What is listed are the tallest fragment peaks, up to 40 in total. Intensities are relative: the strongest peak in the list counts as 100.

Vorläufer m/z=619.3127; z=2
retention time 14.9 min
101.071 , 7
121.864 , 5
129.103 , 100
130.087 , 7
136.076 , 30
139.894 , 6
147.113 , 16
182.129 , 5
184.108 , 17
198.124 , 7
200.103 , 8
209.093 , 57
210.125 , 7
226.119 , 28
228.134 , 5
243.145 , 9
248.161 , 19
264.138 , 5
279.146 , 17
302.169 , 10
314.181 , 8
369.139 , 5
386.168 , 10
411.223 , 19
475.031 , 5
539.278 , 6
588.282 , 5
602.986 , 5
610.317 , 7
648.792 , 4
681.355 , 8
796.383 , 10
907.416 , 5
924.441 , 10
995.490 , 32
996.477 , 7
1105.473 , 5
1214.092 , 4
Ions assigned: 147.113 = y(1), 248.161 = y(2), 411.223 = y(3), 539.278 = y(4), 610.317 = y(5), 681.355 = y(6), 796.383 = y(7), 924.441 = y(8), 243.145 = b(2), 314.181 = b(3), 129.103 = y(1)-18, 130.087 = y(1)-17, 907.416 = y(8)-17, 226.119 = b(2)-17, 200.103 = AQ internal, 386.168 = AQDA internal, 101.071 = immonium Q, 136.076 = immonium Y
Interpretation: NKAQDAAQYTK, 0.99
Chemical formula: C52H84N16O19 | Observed mass: 1236.611 Da

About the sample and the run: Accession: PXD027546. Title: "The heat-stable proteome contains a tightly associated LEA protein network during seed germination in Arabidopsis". This sample is of Arabidopsis thaliana origin. Recorded for this sample: strain: Col-0; genotype: wild type; extract: heat-stable protein fraction. Digestion protease: trypsin. Recorded with HCD fragmentation (instrument: Q Exactive HF).